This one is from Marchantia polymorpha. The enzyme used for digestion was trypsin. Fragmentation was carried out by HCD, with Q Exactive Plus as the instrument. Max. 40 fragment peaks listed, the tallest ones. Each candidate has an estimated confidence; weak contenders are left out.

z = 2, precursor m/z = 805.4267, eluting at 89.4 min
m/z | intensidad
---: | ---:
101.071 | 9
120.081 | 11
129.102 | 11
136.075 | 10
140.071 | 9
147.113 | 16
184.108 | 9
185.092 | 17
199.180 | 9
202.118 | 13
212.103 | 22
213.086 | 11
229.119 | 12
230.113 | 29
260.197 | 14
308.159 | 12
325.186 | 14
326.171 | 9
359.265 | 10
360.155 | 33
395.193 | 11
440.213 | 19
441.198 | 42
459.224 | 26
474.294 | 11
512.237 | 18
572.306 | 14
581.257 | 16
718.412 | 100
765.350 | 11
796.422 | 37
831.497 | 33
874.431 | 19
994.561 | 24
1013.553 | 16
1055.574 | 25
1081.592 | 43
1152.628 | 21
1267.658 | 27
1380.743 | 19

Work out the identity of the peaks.
147.11 [y1], 260.20 [y2], 359.27 [y3], 474.29 [y4], 718.41 [y6], 831.50 [y7], 994.56 [y8], 1081.59 [y9], 1152.63 [y10], 1267.66 [y11], 1380.74 [y12], 230.11 [b2], 129.10 [y1-H2O], 212.10 [b2-H2O], 213.09 [b2-NH3], 325.19 [b3-H2O], 326.17 [b3-NH3], 440.21 [b4-H2O], 441.20 [b4-NH3], 512.24 [b5-NH3], 874.43 [b8-H2O], 101.07 [a1], 202.12 [a2], 796.42 [p-H2O 2+], 229.12 [internal LD], 360.16 [internal PFD], 459.22 [internal PFDV], 572.31 [internal PFDVI], 120.08 [imm. F], 136.08 [imm. Y]

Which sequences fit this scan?
QTLDASYLPFDVIK
Confidence: almost certain

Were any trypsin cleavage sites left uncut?
Zero missed sites.